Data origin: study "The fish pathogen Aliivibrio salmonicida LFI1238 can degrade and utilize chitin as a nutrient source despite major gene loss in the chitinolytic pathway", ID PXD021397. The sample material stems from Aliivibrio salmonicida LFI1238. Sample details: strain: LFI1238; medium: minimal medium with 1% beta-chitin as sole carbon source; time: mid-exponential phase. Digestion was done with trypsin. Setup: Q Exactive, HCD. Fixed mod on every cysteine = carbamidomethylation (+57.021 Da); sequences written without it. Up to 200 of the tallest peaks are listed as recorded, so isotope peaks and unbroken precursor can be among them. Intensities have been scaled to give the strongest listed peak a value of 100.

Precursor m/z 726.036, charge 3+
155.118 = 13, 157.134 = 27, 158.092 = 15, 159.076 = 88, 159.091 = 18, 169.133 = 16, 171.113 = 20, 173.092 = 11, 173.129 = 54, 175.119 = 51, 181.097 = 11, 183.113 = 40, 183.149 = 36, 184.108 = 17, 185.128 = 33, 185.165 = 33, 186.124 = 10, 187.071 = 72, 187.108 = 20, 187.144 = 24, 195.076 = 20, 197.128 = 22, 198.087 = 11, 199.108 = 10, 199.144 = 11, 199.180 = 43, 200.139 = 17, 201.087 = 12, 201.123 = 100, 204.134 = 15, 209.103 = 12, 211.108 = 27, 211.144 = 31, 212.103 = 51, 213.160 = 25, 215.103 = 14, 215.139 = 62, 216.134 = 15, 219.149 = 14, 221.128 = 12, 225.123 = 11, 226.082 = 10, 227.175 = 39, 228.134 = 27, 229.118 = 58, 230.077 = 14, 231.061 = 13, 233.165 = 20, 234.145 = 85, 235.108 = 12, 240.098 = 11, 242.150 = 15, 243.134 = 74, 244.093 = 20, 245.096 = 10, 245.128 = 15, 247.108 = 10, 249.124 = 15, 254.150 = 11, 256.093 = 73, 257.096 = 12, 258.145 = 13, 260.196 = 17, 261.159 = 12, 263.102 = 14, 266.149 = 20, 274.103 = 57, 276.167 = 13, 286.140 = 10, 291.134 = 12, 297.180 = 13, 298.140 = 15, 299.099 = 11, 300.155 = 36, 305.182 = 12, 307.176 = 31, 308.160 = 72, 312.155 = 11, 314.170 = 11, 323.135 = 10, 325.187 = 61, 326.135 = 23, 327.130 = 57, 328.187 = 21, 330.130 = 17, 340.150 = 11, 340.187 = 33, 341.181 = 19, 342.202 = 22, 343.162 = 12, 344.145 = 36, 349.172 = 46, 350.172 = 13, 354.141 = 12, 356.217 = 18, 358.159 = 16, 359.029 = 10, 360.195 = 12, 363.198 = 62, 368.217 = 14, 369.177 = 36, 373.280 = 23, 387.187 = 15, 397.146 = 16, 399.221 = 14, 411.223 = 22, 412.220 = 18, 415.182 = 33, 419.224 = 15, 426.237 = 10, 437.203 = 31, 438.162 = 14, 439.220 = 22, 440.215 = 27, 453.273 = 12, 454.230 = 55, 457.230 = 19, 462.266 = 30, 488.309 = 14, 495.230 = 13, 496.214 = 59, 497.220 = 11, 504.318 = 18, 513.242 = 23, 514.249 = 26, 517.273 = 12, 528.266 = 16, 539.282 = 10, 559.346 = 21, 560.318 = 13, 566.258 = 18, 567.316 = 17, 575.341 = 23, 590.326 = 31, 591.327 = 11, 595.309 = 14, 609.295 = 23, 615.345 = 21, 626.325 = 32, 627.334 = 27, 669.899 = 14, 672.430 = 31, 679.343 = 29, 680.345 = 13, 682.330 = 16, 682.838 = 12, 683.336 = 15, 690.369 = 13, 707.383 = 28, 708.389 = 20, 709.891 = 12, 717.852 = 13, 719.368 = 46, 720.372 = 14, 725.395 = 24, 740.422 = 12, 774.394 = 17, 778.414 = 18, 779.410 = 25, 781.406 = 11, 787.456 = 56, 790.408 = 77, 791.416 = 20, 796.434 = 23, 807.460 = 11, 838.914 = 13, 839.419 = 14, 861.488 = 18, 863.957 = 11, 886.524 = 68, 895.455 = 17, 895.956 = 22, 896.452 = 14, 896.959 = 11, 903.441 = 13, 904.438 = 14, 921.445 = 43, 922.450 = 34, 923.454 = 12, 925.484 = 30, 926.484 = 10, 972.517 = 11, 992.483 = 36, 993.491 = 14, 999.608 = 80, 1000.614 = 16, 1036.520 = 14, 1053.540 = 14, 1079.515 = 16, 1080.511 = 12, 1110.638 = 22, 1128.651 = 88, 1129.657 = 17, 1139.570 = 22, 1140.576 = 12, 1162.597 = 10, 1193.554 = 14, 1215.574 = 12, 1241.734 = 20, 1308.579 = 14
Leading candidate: DASLIELAHEM[Oxidation]FLDIIDSK, probability 0.99
PTMs: oxidation on M11 | Chemical formula: C96H154N22O33S | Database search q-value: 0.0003 | Source protein: HTH-type transcriptional regulator, TetR family (VSAL_I1527, B6ELA9) | Protein positions: 167-185 | Organism: Aliivibrio salmonicida | Order taken from the database: D1-A2, H9-L13, S18-K19
Peak annotations: 159.08 [a2], 234.15 [y2], 256.09 [b3-H2O], 187.07 [b2], 274.10 [b3], 349.17 [y3], 369.18 [b4-H2O], 575.34 [y5], 895.96 [y15++ 13C], 774.39 [y13++], 895.46 [y15++], 682.33 [y11++], 683.34 [y11++ 13C2], 216.13 [y2-H2O], 387.19 [b4], 839.42 [y14++ 13C], 896.45 [y15++ 13C2], 690.37 [y6], 717.85 [y12++], 838.91 [y14++], 350.17 [y3 13C], 257.10 [b3-H2O 13C], 682.84 [y11++ 13C], 896.96 [y15++ 13C3], 1162.60 [y10-CH4SO]
Likely co-fragmented peptide: NPLELVDIADLLK/2 at m/z 726.92, with 212.10 [b2], 260.20 [y2], 325.19 [b3], 373.28 [y3], 454.23 [b4], 488.31 [y4], 559.35 [y5], 567.32 [b5], 672.43 [y6], 781.41 [b7], 787.46 [y7], 886.52 [y8], 999.61 [y9], 1128.65 [y10], 1241.73 [y11]